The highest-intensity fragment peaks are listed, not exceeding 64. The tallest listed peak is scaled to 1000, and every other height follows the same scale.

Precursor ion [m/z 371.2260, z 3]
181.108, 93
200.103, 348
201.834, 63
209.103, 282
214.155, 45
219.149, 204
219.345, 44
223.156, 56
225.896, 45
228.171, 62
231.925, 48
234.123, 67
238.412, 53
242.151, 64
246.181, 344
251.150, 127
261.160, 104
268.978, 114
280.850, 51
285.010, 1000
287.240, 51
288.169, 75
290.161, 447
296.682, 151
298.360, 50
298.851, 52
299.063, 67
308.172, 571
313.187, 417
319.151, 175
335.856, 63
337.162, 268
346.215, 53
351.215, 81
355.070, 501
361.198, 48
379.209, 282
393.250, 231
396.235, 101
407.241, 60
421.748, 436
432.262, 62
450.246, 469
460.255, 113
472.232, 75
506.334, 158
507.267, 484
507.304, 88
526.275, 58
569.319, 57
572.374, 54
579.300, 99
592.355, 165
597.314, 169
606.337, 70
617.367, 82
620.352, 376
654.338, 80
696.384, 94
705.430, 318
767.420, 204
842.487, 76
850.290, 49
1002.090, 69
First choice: VGLHAQIFVK
Estimated probability: 99%
Not ruled out: nothing close
Modifications: none
Calculated monoisotopic mass: 1110.6550 Da
Precursor error: +1.1 ppm
Explained intensity: 17%
Source protein: DNA-directed RNA polymerase subunit beta' (rpoC, Q8KG14)
Residues: 581-590
Protein's organism: Chlorobaculum tepidum
Marked peaks:
181.108, 93 = unknown
200.103, 348 = unknown
201.834, 63 = unknown
209.103, 282 = unknown
214.155, 45 = unknown
219.149, 204 = unknown
219.345, 44 = unknown
223.156, 56 = unknown
225.896, 45 = unknown
228.171, 62 = y2-H2O
231.925, 48 = unknown
234.123, 67 = unknown
238.412, 53 = unknown
242.151, 64 = unknown
246.181, 344 = y2
251.150, 127 = unknown
261.160, 104 = unknown
268.978, 114 = unknown
280.850, 51 = unknown
285.010, 1000 = unknown
287.240, 51 = unknown
288.169, 75 = unknown
290.161, 447 = unknown
296.682, 151 = unknown
298.360, 50 = unknown
298.851, 52 = unknown
299.063, 67 = unknown
308.172, 571 = unknown
313.187, 417 = unknown
319.151, 175 = unknown
335.856, 63 = unknown
337.162, 268 = unknown
346.215, 53 = unknown
351.215, 81 = unknown
355.070, 501 = unknown
361.198, 48 = unknown
379.209, 282 = unknown
393.250, 231 = y3
396.235, 101 = unknown
407.241, 60 = b4
421.748, 436 = y7^2
432.262, 62 = unknown
450.246, 469 = unknown
460.255, 113 = unknown
472.232, 75 = unknown
506.334, 158 = y4
507.267, 484 = unknown
507.304, 88 = unknown
526.275, 58 = unknown
569.319, 57 = unknown
572.374, 54 = unknown
579.300, 99 = unknown
592.355, 165 = unknown
597.314, 169 = unknown
606.337, 70 = b6
617.367, 82 = y5-NH3
620.352, 376 = unknown
654.338, 80 = unknown
696.384, 94 = unknown
705.430, 318 = y6
767.420, 204 = unknown
842.487, 76 = y7
850.290, 49 = unknown
1002.090, 69 = unknown

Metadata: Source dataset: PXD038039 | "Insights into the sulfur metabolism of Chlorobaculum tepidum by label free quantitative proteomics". The sample under study is from Chlorobaculum tepidum TLS. Conditions of this sample: material: whole cell lysate; time: 20 hours post incubation. The proteins had been digested by trypsin. The spectra were recorded with HCD fragmentation.